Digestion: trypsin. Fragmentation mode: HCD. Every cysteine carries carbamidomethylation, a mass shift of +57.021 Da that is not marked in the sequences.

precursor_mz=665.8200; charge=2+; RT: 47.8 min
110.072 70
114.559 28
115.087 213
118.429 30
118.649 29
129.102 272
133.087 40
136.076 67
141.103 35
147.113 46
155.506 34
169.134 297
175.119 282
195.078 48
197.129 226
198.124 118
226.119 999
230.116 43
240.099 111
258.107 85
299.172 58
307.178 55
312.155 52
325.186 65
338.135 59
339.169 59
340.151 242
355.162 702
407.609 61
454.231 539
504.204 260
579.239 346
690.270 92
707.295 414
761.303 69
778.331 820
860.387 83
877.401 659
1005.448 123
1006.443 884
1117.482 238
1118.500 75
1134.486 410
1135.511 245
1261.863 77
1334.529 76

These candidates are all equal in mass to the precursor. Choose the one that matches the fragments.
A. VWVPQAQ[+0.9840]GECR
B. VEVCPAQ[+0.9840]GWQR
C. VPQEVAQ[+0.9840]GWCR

C; VPQEVAQ[+0.9840]GWCR. For the b and y ions, the match counts are 1 for A, 1 for B and 8 for C.

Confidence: 0.90
Marked peaks:
a2 169.134
y1 175.119
b2 197.129
internal-PQ-CO 198.124
internal-PQ 226.119
internal-QE-CO 230.116
internal-QE-H2O 240.099
internal-QE 258.107
b3-H2O 307.178
b3 325.186
internal-PQE 355.162
b4 454.231
y3-NH3 504.204
y5-NH3 690.270
y5 707.295
y6-NH3 761.303
y6 778.331
y7 877.401
y8 1006.443
y9-NH3 1117.482